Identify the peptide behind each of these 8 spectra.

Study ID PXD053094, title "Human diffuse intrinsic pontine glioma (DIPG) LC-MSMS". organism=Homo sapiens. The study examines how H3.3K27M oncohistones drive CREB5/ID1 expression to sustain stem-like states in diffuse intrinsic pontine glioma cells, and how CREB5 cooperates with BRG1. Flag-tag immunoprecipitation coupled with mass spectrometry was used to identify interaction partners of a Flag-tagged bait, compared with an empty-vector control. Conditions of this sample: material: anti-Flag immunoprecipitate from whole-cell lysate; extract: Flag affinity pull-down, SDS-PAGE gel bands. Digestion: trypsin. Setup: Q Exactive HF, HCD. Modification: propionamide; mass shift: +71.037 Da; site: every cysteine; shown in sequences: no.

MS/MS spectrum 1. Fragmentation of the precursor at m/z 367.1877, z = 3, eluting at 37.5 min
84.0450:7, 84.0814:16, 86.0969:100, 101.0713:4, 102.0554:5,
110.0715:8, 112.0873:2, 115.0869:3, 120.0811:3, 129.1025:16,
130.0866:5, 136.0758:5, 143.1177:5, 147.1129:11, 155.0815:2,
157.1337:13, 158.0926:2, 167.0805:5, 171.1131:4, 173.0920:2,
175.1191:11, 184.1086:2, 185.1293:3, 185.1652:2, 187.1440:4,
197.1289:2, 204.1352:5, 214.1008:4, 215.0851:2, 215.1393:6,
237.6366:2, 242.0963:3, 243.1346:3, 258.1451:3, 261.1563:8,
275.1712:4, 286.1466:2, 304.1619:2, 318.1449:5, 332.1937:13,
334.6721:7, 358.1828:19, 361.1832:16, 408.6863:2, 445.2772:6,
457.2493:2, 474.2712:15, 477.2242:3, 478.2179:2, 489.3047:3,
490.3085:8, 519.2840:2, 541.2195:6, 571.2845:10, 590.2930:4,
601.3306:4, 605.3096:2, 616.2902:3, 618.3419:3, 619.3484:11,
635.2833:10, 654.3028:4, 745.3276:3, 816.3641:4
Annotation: 147.1129: y1; 616.2902: y5; 745.3276: y6; 816.3641: y7; 408.6863: y7(2+); 185.1293: b2; 477.2242: b9(2+); 129.1025: y1-H2O; 130.0866: y1-NH3; 157.1337: a2; 361.1832: parent-H2O(3+); 84.0450: Imm-E-H2O; 84.0814: Imm-K-NH3; 86.0969: Imm-L/I; 102.0554: Imm-E; 110.0715: Imm-H
Proposed sequence: ALVAESHNMK (high)
Modifications: none; Share of listed intensity explained: 48%; Cleavages seen: 5 of 9; Protein's organism: Homo sapiens; Residues whose order the peaks leave open: A1-L2, S6-M9

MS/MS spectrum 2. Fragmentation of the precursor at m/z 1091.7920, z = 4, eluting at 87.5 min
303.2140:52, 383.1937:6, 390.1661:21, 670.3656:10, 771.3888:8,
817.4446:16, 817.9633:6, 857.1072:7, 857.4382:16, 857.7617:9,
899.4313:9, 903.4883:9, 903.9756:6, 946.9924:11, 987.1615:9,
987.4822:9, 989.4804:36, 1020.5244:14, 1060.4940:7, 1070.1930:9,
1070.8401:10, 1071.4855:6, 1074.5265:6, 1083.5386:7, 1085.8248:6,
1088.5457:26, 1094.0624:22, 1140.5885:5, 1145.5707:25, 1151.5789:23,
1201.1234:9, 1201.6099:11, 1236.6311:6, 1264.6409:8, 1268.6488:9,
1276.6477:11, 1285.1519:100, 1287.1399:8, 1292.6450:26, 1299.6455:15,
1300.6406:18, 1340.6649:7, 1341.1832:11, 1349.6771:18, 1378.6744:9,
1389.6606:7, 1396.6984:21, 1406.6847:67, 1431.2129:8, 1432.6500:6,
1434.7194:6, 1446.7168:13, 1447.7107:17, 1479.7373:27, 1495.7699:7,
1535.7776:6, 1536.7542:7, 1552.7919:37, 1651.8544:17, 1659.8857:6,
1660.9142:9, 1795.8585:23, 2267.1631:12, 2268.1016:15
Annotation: 303.2140: y2; 903.4883: y16(2+); 946.9924: y17(2+); 1020.5244: y18(2+); 1094.0624: y19(2+); 1151.5789: y20(2+); 1201.1234: y21(2+); 1236.6311: y22(2+); 1285.1519: y23(2+); 857.1072: y23(3+); 1349.6771: y24(2+); 1431.2129: y25(2+); 1479.7373: y26(2+); 1536.7542: y27(2+); 670.3656: b6; 817.4446: b7; 989.4804: b9; 1088.5457: b10; 1145.5707: b11; 1292.6450: b12; 1406.6847: b13; 1795.8585: b16; 1276.6477: y23-NH3(2+); 1340.6649: y24-H2O(2+); 1341.1832: y24-NH3(2+); 857.4382: b8-NH3; 1389.6606: b13-NH3; 1264.6409: a12; 383.1937: internal PAVD; 390.1661: internal PYE
Proposed sequence: RLQSGQFGDVGFNPYEPAVDFFSGDVMIHPVTNRPADKR (high)
Modifications: none; Share of listed intensity explained: 64%; Cleavages seen: 18 of 38; Protein's organism: Homo sapiens; Residues whose order the peaks leave open: R1-Q6, G8-D9, G24-D37, K38-R39

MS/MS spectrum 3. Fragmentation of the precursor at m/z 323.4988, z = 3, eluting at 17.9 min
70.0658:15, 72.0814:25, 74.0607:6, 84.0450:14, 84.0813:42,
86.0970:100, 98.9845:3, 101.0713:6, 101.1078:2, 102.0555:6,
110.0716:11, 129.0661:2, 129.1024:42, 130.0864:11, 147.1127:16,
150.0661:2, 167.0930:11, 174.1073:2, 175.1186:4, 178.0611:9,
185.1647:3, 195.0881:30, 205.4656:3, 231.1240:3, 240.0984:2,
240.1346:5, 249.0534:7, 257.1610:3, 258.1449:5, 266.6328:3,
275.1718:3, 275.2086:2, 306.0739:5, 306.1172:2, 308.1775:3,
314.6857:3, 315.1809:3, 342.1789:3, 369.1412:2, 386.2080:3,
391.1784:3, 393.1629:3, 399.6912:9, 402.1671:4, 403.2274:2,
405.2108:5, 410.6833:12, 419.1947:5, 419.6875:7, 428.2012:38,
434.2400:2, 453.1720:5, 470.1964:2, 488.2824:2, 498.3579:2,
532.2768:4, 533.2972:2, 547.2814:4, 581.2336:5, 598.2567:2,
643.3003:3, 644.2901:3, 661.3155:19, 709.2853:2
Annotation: 147.1127: y1; 74.0607: y1(2+); 275.1718: y2; 403.2274: y3; 532.2768: y4; 661.3155: y5; 399.6912: y6(2+); 428.2012: y7(2+); 129.1024: y1-H2O; 130.0864: y1-NH3; 257.1610: y2-H2O; 258.1449: y2-NH3; 386.2080: y3-NH3; 643.3003: y5-H2O; 644.2901: y5-NH3; 391.1784: y6-NH3(2+); 419.1947: y7-H2O(2+); 419.6875: y7-NH3(2+); 167.0930: internal GH-CO; 195.0881: internal GH; 453.1720: internal GHEE; 84.0450: Imm-E-H2O; 84.0813: Imm-K-NH3; 86.0970: Imm-L/I; 101.0713: Imm-Q; 101.1078: Imm-K; 102.0555: Imm-E; 110.0716: Imm-H
Proposed sequence: LGHEEQQK (very high)
Modifications: none; Share of listed intensity explained: 72%; Cleavages seen: 7 of 7; Protein's organism: Homo sapiens; Residues whose order the peaks leave open: none

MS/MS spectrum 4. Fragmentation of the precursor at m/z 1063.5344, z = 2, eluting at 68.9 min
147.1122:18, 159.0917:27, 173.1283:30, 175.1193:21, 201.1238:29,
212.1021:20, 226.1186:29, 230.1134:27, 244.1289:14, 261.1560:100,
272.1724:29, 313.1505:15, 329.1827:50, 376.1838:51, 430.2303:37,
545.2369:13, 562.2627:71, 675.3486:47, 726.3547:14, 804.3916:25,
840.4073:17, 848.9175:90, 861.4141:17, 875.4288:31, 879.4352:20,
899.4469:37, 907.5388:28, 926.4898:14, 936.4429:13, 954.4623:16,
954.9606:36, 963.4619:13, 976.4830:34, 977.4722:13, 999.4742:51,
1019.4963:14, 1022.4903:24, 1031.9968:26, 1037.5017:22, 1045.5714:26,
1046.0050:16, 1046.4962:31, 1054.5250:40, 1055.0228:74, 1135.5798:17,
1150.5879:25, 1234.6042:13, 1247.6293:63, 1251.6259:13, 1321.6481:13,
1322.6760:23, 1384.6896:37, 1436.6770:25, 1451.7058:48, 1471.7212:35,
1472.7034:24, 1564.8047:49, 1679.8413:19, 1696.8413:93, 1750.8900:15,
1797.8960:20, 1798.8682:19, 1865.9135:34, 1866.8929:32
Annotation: 147.1122: y1; 261.1560: y2; 376.1838: y3; 562.2627: y4; 675.3486: y5; 804.3916: y6; 875.4288: y7; 976.4830: y8; 1247.6293: y11; 1384.6896: y12; 1471.7212: y13; 1696.8413: y15; 848.9175: y15(2+); 1797.8960: y16; 899.4469: y16(2+); 963.4619: y17(2+); 201.1238: b2; 329.1827: b3; 430.2303: b4; 879.4352: b8; 1037.5017: b10; 1150.5879: b11; 1251.6259: b12; 1322.6760: b13; 1451.7058: b14; 726.3547: b14(2+); 1564.8047: b15; 1750.8900: b16; 1865.9135: b17; 244.1289: y2-NH3; 545.2369: y4-NH3; 840.4073: y15-NH3(2+); 954.4623: y17-H2O(2+); 954.9606: y17-NH3(2+); 861.4141: b8-H2O; 1019.4963: b10-H2O; 1234.6042: b12-NH3; 173.1283: a2; 1054.5250: parent-H2O(2+); 1055.0228: parent-NH3(2+); 212.1021: internal QT-H2O; 226.1186: internal PQ; 230.1134: internal QT; 313.1505: internal PQS; 159.0917: Imm-W
Proposed sequence: SIQTPQSHGTLTAELWDNK (very high)
Modifications: none; Share of listed intensity explained: 78%; Cleavages seen: 15 of 18; Protein's organism: Homo sapiens; Residues whose order the peaks leave open: S1-I2, P5-Q6, G9-T10

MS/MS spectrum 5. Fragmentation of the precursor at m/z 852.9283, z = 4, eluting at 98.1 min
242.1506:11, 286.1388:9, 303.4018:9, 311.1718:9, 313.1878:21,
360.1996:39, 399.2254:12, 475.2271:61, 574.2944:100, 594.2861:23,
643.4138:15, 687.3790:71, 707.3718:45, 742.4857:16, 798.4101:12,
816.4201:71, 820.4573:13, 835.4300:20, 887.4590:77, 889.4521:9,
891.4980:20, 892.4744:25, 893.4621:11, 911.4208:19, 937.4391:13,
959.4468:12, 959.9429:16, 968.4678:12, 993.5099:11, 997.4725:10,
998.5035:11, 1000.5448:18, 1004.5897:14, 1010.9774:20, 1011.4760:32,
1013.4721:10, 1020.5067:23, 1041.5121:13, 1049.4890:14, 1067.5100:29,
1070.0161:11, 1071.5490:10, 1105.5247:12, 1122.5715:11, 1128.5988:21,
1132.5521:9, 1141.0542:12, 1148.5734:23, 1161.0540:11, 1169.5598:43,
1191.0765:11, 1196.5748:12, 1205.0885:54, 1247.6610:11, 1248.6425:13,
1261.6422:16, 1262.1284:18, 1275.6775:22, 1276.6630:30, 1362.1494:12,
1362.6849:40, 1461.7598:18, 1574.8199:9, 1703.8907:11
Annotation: 360.1996: y3; 475.2271: y4; 574.2944: y5; 687.3790: y6; 816.4201: y7; 887.4590: y8; 1000.5448: y9; 1128.5988: y11; 1275.6775: y12; 313.1878: b3; 937.4391: b16(2+); 1010.9774: b17(2+); 1067.5100: b18(2+); 1141.0542: b19(2+); 1169.5598: b20(2+); 1205.0885: b21(2+); 798.4101: y7-H2O; 993.5099: y18-H2O(2+); 594.2861: b10-NH3(2+); 1132.5521: b19-NH3(2+); 1161.0540: b20-NH3(2+); 1196.5748: b21-NH3(2+); 242.1506: internal QL; 1011.4760: b17(2+) 13C
Proposed sequence: AQLTFEYLHTNSTTHEFLFGALAELVDNAR (high)
Modifications: none; Share of listed intensity explained: 56%; Cleavages seen: 13 of 29; Protein's organism: Homo sapiens; Residues whose order the peaks leave open: A1-L3, T4-E16, N28-R30

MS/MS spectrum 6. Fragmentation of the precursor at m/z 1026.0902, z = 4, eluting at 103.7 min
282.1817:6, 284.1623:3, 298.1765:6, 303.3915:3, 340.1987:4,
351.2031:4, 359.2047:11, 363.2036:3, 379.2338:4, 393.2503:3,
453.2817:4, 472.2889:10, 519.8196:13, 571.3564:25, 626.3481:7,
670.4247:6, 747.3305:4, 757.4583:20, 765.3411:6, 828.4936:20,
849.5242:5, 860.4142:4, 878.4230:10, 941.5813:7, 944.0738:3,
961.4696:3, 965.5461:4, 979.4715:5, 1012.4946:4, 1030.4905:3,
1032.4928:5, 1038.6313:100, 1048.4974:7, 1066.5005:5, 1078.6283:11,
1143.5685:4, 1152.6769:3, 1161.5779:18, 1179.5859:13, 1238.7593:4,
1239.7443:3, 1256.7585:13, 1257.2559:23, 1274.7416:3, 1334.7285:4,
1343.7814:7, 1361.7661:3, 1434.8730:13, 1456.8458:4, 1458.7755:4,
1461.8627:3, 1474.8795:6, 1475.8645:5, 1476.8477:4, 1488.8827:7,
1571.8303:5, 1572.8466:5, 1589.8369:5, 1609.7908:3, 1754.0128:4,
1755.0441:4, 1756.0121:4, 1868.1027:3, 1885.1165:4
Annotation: 359.2047: y3; 472.2889: y4; 571.3564: y5; 670.4247: y6; 757.4583: y7; 379.2338: y7(2+); 828.4936: y8; 941.5813: y9; 1038.6313: y10; 519.8196: y10(2+); 1238.7593: y12; 1434.8730: y14; 944.0738: y18(2+); 1256.7585: y24(2+); 1461.8627: y28(2+); 765.3411: b8; 878.4230: b9; 979.4715: b10; 1066.5005: b11; 1179.5859: b12; 1589.8369: b16; 747.3305: b8-H2O; 860.4142: b9-H2O; 961.4696: b10-H2O; 1048.4974: b11-H2O; 1161.5779: b12-H2O; 1571.8303: b16-H2O; 282.1817: internal PLA; 284.1623: internal PVS; 298.1765: internal SLP; 340.1987: internal PNK; 453.2817: internal PNKL; 626.3481: internal PLSTVQ; 1257.2559: y24(2+) 13C; 1572.8466: b16-H2O 13C
Proposed sequence: AYGSSGELITSLPISIPLSTVQPNKLPVSIPLASVVLPSR (high)
Modifications: none; Share of listed intensity explained: 76%; Cleavages seen: 17 of 39; Protein's organism: Homo sapiens; Residues whose order the peaks leave open: A1-L8, P13-I16, P17-Q22, P23-L26, P27-V28, S29-I30, P38-R40

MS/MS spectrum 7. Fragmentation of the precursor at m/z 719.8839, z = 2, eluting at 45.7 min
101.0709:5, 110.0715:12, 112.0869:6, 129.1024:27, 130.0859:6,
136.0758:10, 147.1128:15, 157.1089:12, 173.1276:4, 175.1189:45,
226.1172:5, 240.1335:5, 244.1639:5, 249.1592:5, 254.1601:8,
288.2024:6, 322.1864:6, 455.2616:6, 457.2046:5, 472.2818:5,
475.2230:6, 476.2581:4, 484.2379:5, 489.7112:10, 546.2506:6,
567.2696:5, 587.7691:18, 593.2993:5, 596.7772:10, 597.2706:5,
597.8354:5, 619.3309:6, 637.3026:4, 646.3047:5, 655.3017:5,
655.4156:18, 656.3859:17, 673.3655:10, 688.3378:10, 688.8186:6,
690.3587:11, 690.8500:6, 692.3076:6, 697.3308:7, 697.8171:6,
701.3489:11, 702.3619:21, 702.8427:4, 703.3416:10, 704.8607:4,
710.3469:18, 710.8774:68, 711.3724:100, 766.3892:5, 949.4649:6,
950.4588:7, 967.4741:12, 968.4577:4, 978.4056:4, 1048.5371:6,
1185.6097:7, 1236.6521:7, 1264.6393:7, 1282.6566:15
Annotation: 175.1189: y1; 288.2024: y2; 472.2818: y4; 673.3655: y6; 949.4649: y8; 1048.5371: y9; 1185.6097: y10; 593.2993: y10(2+); 1282.6566: y11; 254.1601: b2; 766.3892: b6; 967.4741: b8; 484.2379: b8(2+); 1264.6393: b11; 157.1089: y1-H2O; 455.2616: y4-NH3; 950.4588: b8-NH3; 567.2696: b10-H2O(2+); 1236.6521: a11; 710.8774: parent-H2O(2+); 711.3724: parent-NH3(2+); 697.3308: internal PHVFES; 110.0715: Imm-H; 112.0869: Imm-R-NH3
Proposed sequence: RPHVFESNPSIR (very high)
Modifications: none; Share of listed intensity explained: 52%; Cleavages seen: 8 of 11; Protein's organism: Homo sapiens; Residues whose order the peaks leave open: F5-E6, S7-N8, P9-S10

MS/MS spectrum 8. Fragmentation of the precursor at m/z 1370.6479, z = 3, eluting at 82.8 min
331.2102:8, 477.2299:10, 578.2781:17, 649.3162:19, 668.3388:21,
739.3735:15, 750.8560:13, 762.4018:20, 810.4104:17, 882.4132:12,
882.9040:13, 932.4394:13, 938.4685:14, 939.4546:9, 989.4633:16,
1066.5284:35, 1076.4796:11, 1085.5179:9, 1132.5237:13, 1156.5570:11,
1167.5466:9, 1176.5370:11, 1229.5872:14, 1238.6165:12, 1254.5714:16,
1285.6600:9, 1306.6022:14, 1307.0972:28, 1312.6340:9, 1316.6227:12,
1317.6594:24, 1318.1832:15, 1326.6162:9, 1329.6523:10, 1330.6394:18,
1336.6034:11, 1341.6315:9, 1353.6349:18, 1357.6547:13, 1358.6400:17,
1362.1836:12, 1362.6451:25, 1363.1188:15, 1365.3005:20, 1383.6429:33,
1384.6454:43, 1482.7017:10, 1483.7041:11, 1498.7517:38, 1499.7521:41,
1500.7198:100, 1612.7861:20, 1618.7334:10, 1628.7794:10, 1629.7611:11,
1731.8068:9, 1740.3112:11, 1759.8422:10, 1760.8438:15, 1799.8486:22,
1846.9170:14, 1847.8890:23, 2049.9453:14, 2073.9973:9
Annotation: 477.2299: y5; 578.2781: y6; 649.3162: y7; 762.4018: y8; 1238.6165: y12; 1498.7517: y14; 1612.7861: y15; 1759.8422: y16; 1846.9170: y17; 1341.6315: y37(3+); 1254.5714: b12; 882.4132: b17(2+); 1132.5237: b21(2+); 1306.6022: b24(2+); 1384.6454: y13-NH3; 1229.5872: y22-H2O(2+); 1307.0972: b24(2+) 13C; 1499.7521: y14 13C; 1760.8438: y16 13C
Proposed sequence: SNNTSKPSHSVDAHTAEVNCLSFNPYSEFILATGSADK (high)
Modifications: only the fixed ones; Share of listed intensity explained: 33%; Cleavages seen: 12 of 37; Protein's organism: Homo sapiens; Residues whose order the peaks leave open: N2-D12, A13-E17, V18-L21, P25-Y26, S27-I30, G34-K38